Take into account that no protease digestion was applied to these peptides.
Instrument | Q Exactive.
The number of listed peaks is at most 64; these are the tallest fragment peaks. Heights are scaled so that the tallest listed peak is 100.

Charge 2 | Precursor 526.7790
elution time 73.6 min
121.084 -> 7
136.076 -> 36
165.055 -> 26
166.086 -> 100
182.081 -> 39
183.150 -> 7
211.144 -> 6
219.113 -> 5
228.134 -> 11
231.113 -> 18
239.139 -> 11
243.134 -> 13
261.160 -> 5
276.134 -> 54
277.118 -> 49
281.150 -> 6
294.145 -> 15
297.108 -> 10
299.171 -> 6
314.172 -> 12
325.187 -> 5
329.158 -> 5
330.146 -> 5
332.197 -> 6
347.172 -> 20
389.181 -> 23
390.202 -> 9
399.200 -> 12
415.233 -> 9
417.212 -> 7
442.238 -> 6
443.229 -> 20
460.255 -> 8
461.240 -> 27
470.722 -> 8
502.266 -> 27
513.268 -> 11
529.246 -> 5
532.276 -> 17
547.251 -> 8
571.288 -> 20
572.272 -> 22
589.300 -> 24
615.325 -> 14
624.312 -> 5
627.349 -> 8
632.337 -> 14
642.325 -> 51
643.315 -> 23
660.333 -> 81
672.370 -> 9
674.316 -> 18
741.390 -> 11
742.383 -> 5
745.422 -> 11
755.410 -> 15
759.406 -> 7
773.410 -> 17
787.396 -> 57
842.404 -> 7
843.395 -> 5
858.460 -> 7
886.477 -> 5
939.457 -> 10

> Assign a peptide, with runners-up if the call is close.
QAFLEAVQF
Probability correct: 0.99

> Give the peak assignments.
166.086 [y1+], 219.113 [internal AF], 228.134 [internal VQ], 243.134 [internal LE], 261.160 [internal FL], 276.134 [y2-H2O+], 277.118 [y2-NH3+], 294.145 [y2+], 299.171 [internal AVQ], 314.172 [internal LEA], 329.158 [b3-H2O+], 330.146 [b3-NH3+], 332.197 [internal AFL], 347.172 [b3+], 390.202 [internal FLE], 443.229 [b4-NH3+], 460.255 [b4+], 461.240 [internal AFLE], 571.288 [b5-H2O+], 572.272 [b5-NH3+], 589.300 [b5+], 632.337 [a6+], 642.325 [b6-H2O+], 643.315 [b6-NH3+], 660.333 [b6+], 741.390 [b7-H2O+], 742.383 [b7-NH3+], 759.406 [b7+]

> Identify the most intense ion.
What appears at m/z 166.086 is y1+, namely the last residue (F), charge 1+.